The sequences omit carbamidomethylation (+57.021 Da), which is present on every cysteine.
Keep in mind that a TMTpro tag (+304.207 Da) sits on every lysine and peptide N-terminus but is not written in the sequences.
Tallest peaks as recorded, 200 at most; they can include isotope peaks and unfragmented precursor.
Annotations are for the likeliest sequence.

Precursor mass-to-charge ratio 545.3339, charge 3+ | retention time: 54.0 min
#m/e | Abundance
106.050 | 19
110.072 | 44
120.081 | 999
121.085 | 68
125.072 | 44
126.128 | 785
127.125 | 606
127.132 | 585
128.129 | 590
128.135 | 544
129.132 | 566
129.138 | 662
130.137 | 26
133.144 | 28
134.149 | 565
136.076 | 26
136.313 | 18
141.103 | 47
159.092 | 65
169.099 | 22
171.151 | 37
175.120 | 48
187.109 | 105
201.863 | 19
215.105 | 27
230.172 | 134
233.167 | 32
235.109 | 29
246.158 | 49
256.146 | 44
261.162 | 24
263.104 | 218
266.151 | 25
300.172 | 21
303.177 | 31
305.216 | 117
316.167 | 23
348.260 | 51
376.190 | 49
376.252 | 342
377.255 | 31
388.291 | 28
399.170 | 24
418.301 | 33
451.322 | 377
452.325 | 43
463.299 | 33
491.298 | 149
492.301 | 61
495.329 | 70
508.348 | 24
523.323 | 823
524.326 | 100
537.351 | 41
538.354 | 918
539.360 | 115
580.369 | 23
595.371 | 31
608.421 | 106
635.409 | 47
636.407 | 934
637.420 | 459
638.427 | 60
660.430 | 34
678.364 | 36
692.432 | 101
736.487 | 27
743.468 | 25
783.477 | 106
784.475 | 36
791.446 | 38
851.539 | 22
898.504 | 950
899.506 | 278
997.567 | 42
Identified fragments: immonium F = 120.081 | immonium F M+1 = 121.085 | reporter = 126.128 | reporter = 127.125 | reporter = 127.132 | reporter = 128.129 | reporter = 128.135 | reporter = 129.132 | reporter = 129.138 | reporter = 130.137 | reporter = 133.144 | reporter = 134.149 | int VS-H2O = 169.099 | int VS = 187.109 | int DV = 215.105 | int FL-CO = 233.167 | int FD-CO = 235.109 | int FL = 261.162 | int FD = 263.104 | whole tag = 305.216 | a1 = 348.260 | int LFD = 376.190 | b1 = 376.252 | b1 M+1 = 377.255 | y1 = 451.322 | y1 M+1 = 452.325 | a2 = 495.329 | b2 = 523.323 | b2 M+1 = 524.326 | y2 = 538.354 | y2 M+1 = 539.360 | b3 = 636.407 | y3 = 637.420 | y3 M+1 = 638.427 | y4 = 736.487 | b4 = 783.477 | b4 M+1 = 784.475 | b5 = 898.504 | b5 M+1 = 899.506 | b6 = 997.567
Ranking:
1) AFLFDVVSK, probability 0.99
PTMs: only the fixed ones | Molecular formula: C66[13C]14H126N12[15N]4O19 | Calculated monoisotopic mass: 1632.9736 Da | Bonds covered: 8 of 8 | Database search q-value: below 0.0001 | Measured neutral mass: 1632.980 Da

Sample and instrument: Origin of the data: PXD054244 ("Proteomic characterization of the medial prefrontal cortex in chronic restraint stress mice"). The sample analysed here came from Mus musculus. Recorded for this sample: material: medial prefrontal cortex. Digestion enzyme: trypsin. Acquisition was done on Orbitrap Fusion Lumos.